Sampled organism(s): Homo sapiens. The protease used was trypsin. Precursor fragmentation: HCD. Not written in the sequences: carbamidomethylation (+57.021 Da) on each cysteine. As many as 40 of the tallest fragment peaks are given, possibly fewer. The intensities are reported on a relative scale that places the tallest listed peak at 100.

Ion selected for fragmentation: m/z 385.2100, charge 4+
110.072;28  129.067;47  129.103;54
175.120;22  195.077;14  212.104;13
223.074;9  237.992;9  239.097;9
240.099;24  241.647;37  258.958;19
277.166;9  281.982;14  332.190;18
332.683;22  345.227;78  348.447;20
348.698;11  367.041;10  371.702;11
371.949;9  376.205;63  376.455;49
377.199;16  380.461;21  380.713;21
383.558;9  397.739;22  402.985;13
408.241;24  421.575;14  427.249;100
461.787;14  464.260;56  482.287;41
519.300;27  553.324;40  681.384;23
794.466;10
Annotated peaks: 110.072 is H immonium, 175.120 is y(1), 241.647 is y(4)++, 277.166 is y(5)++, 332.683 is y(6)-NH3++, 345.227 is y(3), 397.739 is y(7)++, 408.241 is y(11)+++, 427.249 is y(12)+++, 461.787 is y(8)++, 482.287 is y(4), 519.300 is y(9)++, 553.324 is y(5), 681.384 is y(6), 794.466 is y(7)
Peptide candidates:
#1 EQ[Deamidated]GGKDKLQAHGIR, 95%
#2 EQGGKDKLQAHGIR selected as M+1, 5%
Deamidation and a 13C precursor both add about 1 Da.
Elemental formula: C64H108N22O22; Monoisotopic mass: 1536.8009 Da; Precursor error: +6.5 ppm; Intensity explained: 47%; Protein: Uridine 5'-monophosphate synthase (UMPS, P11172); Protein's organism: Homo sapiens